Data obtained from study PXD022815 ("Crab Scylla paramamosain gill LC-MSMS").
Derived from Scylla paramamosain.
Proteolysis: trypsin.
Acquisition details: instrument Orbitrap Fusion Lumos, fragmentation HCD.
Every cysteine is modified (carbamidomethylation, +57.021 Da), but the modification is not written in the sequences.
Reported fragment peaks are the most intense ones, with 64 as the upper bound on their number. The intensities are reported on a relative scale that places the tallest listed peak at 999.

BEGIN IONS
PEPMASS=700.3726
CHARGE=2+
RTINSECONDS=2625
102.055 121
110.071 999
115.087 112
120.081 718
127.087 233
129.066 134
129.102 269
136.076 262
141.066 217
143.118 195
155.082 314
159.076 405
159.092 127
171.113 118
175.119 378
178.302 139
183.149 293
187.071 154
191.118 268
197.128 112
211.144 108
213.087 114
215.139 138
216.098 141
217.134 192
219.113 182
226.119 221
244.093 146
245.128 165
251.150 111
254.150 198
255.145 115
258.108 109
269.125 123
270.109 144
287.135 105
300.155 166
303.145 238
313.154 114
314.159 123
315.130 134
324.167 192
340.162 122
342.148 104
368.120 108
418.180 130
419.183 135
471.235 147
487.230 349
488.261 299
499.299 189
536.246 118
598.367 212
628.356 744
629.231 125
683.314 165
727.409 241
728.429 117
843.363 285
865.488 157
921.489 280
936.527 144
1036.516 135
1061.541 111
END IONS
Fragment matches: imm E = 102.06; imm H = 110.07; imm F = 120.08; b2 = 129.07; b3 = 226.12; int(LGE) = 300.16; y2 = 303.15; y4 = 487.23; y9 = 1061.54
ID: AGPLGELFKPSHF (45%)